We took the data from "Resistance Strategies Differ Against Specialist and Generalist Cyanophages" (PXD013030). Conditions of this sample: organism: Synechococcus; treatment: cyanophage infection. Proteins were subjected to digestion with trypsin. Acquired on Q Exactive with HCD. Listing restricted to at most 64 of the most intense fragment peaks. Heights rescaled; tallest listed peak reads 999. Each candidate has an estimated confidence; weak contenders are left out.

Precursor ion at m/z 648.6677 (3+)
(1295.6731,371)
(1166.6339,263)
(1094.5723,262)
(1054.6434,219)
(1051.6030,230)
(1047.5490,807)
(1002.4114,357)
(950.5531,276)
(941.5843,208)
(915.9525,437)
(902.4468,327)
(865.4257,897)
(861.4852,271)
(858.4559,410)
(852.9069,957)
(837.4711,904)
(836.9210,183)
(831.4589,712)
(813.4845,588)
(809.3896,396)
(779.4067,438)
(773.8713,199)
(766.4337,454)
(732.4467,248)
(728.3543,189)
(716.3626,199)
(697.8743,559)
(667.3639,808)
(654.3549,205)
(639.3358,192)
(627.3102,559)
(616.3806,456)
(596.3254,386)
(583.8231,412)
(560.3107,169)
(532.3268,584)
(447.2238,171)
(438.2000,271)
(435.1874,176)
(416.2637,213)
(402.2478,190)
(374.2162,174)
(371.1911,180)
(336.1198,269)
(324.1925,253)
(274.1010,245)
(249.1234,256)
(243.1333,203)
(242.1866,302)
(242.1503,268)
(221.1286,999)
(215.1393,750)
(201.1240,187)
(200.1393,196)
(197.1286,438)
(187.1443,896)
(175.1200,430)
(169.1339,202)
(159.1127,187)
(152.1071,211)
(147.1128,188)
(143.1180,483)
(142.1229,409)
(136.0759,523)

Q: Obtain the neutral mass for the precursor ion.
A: Subtract 1.00728 from the m/z and multiply the result by 3: 1942.981 Da.

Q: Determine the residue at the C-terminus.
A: Arginine (R)

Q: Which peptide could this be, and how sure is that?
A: LTGDYVEDTIAVAH(cam)NLR
Match confidence: very likely

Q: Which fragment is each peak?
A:
  837.4711 y_7
  865.4257 y_15²⁺
  187.1443 a_2
  667.3639 y_5
  215.1393 b_2
  697.8743 y_12²⁺
  136.0759 Y immonium
  766.4337 y_6
  779.4067 y_13²⁺
  197.1286 b_2-H2O
  915.9525 y_16²⁺
  175.1200 y_1
  583.8231 y_10²⁺
  596.3254 y_4
  1295.6731 y_11
  950.5531 y_8
  336.1198 int. GDY
  242.1503 int. AVA
  1166.6339 y_10
  1051.6030 y_9
  639.3358 y_11-H2O²⁺
  402.2478 y_3
  836.9210 y_14²⁺
  435.1874 int. GDYV

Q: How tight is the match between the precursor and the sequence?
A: We calculate m/z 648.6656, so the error is +3.3 ppm.

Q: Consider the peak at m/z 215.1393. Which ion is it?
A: m/z 215.1393, ion b_2, the first 2 residues (LT), charge 1+.